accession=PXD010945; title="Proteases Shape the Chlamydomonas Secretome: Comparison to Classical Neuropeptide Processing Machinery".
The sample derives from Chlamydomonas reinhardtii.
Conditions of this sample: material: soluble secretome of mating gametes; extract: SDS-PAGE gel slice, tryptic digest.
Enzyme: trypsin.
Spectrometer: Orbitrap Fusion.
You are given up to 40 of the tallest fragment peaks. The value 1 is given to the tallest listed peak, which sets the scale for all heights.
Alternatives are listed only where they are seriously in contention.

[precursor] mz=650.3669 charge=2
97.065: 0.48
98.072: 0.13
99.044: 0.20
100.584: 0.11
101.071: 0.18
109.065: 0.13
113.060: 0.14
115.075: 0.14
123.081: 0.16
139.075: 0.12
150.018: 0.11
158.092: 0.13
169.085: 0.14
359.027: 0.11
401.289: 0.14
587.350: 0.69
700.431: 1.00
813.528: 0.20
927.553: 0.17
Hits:
  VGTDNLIGEIIR - 90%
Mods: none
Cleavages seen: 5 of 11
Source protein: H(+)-transporting two-sector ATPase (CHLRE_10g461050v5, A8I164)
Position in protein: 39-50
Species: Chlamydomonas reinhardtii
Peaks accounted for:
| m/z | ion |
|---|---|
| 158.092 | y1-NH3 |
| 401.289 | y3 |
| 587.350 | y5 |
| 700.431 | y6 |
| 813.528 | y7 |
| 927.553 | y8 |